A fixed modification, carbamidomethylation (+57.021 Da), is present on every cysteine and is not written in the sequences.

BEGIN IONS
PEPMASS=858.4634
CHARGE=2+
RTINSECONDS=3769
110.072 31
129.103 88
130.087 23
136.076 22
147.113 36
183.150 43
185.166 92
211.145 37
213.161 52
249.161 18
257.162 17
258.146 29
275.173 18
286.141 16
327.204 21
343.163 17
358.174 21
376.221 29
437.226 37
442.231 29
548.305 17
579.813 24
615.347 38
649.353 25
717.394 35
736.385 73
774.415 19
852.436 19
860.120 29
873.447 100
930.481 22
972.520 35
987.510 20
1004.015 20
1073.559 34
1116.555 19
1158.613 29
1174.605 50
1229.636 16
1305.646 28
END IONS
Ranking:
* YLPIIESGLDPNAVSK - 90%
Molecular formula: C78H126N18O25; Calculated monoisotopic mass: 1714.9142 Da; Mass error: -1.1 ppm; Explained intensity: 23%; Precursor neutral mass: 1714.912 Da
Ion assignments:
* 129.103 = y1-H2O
* 130.087 = y1-NH3
* 136.076 = immonium Y
* 147.113 = y1
* 249.161 = a2
* 442.231 = y9-NH3++
* 615.347 = y6
* 987.510 = y10
* 1116.555 = y11
* 1229.636 = y12
Probable co-eluting peptide: VLNDKFGVVEGLMTTVHSTTATQK (3+, m/z 859.45): b2 213.161, y2 275.173, b3 327.204, y3 376.221, y5 548.305, y6 649.353, b6 717.394, y7 736.385, b7 774.415, y8 873.447, y10 1073.559, b11 1158.613, y11 1174.605, y12 1305.646

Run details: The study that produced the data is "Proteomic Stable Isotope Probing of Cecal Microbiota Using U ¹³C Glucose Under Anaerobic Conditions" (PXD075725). Sample conditions: organism: mouse cecal microbiota; treatment: 100% U-13C glucose labelling; medium: deoxygenated M9 medium with 0.3 g/L sodium thioglycolate; setting: anaerobic incubation. Enzyme used for proteolysis: trypsin. Acquisition: HCD on Orbitrap Fusion Lumos.